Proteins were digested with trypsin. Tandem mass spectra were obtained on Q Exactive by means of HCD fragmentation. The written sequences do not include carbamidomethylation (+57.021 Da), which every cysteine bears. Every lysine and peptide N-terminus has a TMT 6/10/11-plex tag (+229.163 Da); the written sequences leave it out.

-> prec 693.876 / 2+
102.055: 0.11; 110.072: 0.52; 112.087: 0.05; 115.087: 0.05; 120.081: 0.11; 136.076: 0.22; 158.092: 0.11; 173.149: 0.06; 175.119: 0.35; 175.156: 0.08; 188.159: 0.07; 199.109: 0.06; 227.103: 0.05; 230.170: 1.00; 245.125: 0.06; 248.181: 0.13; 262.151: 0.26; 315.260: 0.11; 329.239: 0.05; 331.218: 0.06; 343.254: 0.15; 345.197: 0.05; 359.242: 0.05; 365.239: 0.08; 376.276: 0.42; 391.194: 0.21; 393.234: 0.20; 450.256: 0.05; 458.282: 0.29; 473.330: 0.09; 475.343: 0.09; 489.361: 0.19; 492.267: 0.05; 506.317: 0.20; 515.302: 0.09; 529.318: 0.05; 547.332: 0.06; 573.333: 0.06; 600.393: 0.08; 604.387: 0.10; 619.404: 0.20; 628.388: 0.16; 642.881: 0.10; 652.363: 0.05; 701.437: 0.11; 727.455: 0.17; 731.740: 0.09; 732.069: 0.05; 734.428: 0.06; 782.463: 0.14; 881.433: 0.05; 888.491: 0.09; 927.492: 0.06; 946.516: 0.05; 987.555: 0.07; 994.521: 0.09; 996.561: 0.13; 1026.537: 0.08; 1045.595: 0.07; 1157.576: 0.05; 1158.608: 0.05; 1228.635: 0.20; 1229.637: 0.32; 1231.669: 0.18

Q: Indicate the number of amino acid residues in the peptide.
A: The peptide has 9 residues.

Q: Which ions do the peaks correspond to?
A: 230.170 (cleaved tag) | 175.119 (y1) | 262.151 (y2) | 136.076 (imm. Y) | 391.194 (y3) | 619.404 (b3) | 393.234 (b1) | 506.317 (b2) | 782.463 (b4) | 996.561 (b6) | 158.092 (y1-NH3) | 102.055 (imm. E) | 994.521 (y8) | 365.239 (a1) | 245.125 (y2-NH3) | 881.433 (y7) | 112.087 (imm. R-NH3)

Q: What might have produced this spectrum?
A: YLIYVDESR - confident